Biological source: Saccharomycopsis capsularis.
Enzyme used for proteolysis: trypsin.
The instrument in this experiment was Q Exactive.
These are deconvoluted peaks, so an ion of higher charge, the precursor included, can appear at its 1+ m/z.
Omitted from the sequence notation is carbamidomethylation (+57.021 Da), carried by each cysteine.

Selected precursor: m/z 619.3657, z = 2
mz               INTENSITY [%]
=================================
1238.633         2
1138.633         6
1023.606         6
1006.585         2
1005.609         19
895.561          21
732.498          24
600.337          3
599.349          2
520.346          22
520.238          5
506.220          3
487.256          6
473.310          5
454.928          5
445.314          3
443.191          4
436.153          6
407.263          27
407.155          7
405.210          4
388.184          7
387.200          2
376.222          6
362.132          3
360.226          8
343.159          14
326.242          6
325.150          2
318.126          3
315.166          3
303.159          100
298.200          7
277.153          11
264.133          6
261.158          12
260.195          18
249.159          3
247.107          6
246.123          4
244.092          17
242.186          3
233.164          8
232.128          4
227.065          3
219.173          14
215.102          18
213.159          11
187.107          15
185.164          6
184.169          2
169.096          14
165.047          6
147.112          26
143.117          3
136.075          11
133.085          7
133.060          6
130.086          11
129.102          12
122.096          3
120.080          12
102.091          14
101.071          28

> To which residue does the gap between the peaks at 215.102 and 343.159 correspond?
Measured gap 128.057 versus residue mass 128.059: a match to glutamine (Q).

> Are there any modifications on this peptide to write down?
No, nothing to report.

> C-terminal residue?
That is lysine (K).

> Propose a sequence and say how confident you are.
* VDQYLVIFLK [99%]

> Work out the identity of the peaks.
Q immonium (101.071), F immonium (120.080), y1-H2O (129.102), y1-NH3 (130.086), Y immonium (136.075), y1 (147.112), a2 (187.107), b2 (215.102), y2-H2O (242.186), y2 (260.195), a3 (315.166), b3-H2O (325.150), int(LVI) (326.242), b3 (343.159), int(VIF) (360.226), int(YLV) (376.222), int(QYL) (405.210), int(DQY) (407.155), y3 (407.263), int(LVIF) (473.310), b4 (506.220), int(DQYL) (520.238), y4 (520.346), y6 (732.498), y7 (895.561), y8-NH3 (1006.585)